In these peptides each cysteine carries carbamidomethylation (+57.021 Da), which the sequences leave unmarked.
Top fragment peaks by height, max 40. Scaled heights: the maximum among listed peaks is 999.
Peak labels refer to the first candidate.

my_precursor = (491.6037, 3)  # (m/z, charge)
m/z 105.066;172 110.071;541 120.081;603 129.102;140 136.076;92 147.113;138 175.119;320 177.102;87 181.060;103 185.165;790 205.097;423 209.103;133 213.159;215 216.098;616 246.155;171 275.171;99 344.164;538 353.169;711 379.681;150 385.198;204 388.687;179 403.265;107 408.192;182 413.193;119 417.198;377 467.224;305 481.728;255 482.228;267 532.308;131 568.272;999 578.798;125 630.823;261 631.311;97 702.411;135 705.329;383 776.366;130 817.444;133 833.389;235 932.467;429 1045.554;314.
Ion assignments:
- y1, 147.113
- y3, 275.171
- y4, 403.265
- y5, 532.308
- y7, 702.411
- y8, 817.444
- y9, 932.467
- y10, 1045.554
- y12²⁺, 630.823
- b2, 213.159
- y1-H2O, 129.102
- y11-NH3²⁺, 578.798
- a2, 185.165
Potential peptides:
- IVSQIDDAVEKGAK - 99%
Mods: none; Molecular formula: C63H109N17O23; Precursor error: +0.7 ppm; Explained intensity: 26%; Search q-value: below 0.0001; Protein: Aldehyde dehydrogenase (BATR1942_20665, A0ABN3ZJD4); Residues: 317-330; Species: Bacillus atrophaeus; Order not fixed by the main ion series: I1-V2, S3-Q4, A8-V9, G12-A13

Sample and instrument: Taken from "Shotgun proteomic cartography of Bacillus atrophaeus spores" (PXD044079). Species of origin: Bacillus atrophaeus ATCC 9372. Sample details: strain: ATCC 9372; material: spores; extract: SDS-PAGE single band, trypsin digest. Digestion protease: trypsin. Recorded on Q Exactive HF.